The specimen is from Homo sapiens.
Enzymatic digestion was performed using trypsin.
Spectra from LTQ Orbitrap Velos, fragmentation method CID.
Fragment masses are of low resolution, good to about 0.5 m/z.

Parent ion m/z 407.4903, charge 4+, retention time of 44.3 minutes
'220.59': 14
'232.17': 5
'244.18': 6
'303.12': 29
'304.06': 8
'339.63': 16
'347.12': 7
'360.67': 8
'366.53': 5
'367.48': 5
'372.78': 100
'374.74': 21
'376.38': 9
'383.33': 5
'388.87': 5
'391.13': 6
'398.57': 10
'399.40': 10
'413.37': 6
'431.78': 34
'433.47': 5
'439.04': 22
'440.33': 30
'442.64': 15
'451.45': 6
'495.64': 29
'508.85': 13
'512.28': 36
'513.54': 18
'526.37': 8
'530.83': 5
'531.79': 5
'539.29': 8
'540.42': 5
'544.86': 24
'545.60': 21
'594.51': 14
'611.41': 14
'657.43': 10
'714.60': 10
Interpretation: RLLEVHQLVVHAGR (confidence 99%)
Explained intensity: 64% | Bond coverage: 10 of 13 | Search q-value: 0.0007 | From protein: Zinc finger protein 574 (ZNF574, Q6ZN55) | Position in protein: 620-633 | Protein's organism: Homo sapiens | Residues the ladder does not order: R1-L3, G13-R14
Explained peaks: 372.78 y10+++; 512.28 b4; 440.33 y8++ or y4; 495.64 b8++; 303.12 y3; 544.86 b9++; 439.04 b7++; 374.74 b6++; 339.63 y9+++; 220.59 y4++; 594.51 b10++; 611.41 b5; 508.85 y9++; 376.38 y7++; 539.29 y5; 232.17 y2; 383.33 b3